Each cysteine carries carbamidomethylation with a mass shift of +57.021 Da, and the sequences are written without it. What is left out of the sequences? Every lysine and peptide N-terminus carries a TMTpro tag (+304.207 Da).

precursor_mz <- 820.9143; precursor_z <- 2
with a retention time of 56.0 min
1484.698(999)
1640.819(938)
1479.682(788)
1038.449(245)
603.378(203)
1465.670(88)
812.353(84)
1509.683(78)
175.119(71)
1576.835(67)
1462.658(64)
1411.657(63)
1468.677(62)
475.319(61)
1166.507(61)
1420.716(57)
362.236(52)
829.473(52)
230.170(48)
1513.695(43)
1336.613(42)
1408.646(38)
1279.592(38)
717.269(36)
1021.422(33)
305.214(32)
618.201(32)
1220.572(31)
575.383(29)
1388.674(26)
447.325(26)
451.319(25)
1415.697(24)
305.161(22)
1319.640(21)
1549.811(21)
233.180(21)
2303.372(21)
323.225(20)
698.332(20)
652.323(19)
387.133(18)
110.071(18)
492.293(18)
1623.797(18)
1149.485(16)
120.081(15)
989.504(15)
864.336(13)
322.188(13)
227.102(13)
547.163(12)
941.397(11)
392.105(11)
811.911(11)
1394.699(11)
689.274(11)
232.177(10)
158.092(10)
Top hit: GLQPECCAVFR (confidence 0.99)
Modified residues: only the fixed ones; Molecular formula: C64[13C]7H114N18[15N]2O20S2; Calculated mass: 1639.8135 Da; Bonds covered: 10 of 10; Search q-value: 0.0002; Protein: RAF proto-oncogene serine/threonine-protein kinase (Raf1, P11345); Precursor neutral mass: 1639.814 Da; Order taken from the database: none
Ions assigned: 175.119 (y1 +R) | 322.188 (y2 +F) | 492.293 (y4 +AV) | 652.323 (y5 +C) | 812.353 (y6 +C) | 941.397 (y7 +E) | 1038.449 (y8 +P) | 1166.507 (y9 +Q) | 1279.592 (y10 +L) | 362.236 (b1 +G) | 475.319 (b2 +L) | 603.378 (b3 +Q) | 829.473 (b5 +PE) | 989.504 (b6 +C) | 1220.572 (b8 +CA) | 1319.640 (b9 +V) | 158.092 (y1-NH3) | 305.161 (y2-NH3) | 1021.422 (y8-NH3) | 1149.485 (y9-NH3) | 447.325 (a2) | 575.383 (a3) | 811.911 (parent-H2O^2) | 1640.819 (parent) | 387.133 (internal PEC) | 392.105 (internal CCA) | 547.163 (internal PECC) | 618.201 (internal PECCA) | 717.269 (internal PECCAV) | 120.081 (imm. F) | 305.214 (cleaved tag)

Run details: The sample analysed here came from Rattus norvegicus. Recorded for this sample: material: hippocampus; time: young adult (8 weeks old at start); tmt mix: ethanol gavage and water gavage rats; fraction: 24. Proteolysis: trypsin. Spectra from Q Exactive HF.